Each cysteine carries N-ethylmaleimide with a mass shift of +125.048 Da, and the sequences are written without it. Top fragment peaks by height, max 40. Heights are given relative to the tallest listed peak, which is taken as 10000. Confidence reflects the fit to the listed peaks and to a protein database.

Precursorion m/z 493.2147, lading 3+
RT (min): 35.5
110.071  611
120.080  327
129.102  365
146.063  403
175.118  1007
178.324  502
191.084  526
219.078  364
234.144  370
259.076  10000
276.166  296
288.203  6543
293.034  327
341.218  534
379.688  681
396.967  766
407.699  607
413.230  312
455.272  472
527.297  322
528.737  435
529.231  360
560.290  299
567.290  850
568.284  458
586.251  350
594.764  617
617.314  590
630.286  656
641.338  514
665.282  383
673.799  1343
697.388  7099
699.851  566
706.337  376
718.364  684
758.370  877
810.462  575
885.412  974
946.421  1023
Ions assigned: imm. H = 110.071 | imm. F = 120.080 | y1 = 175.118 | a2 = 191.084 | b2 = 219.078 | y2 = 276.166 | y3 = 413.230 | y8-H2O^2 = 528.737 | y8-NH3^2 = 529.231 | y4 = 560.290 | y9-NH3^2 = 586.251 | y9^2 = 594.764 | y5 = 617.314 | y10^2 = 630.286 | y11-NH3^2 = 665.282 | y11^2 = 673.799 | y6 = 718.364 | y7 = 946.421
Leading candidate: MSANQCTGFHTR
Reliability: very high, 99%
Modifications: only the fixed ones | Precursor error: -1.0 ppm | Bond coverage: 10 of 11 | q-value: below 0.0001 | Precursor neutral mass: 1476.622 Da | Cleavage: one end was not made by the enzyme

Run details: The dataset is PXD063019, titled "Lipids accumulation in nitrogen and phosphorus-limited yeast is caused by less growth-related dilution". The study's record names Yarrowia lipolytica and Rhodotorula toruloides. Experimental condition: strain: IFO0880; material: cells; method: label-free data-dependent acquisition, Orbitrap Fusion Lumos. Proteins were proteolysed with trypsin. Fragmentation by HCD.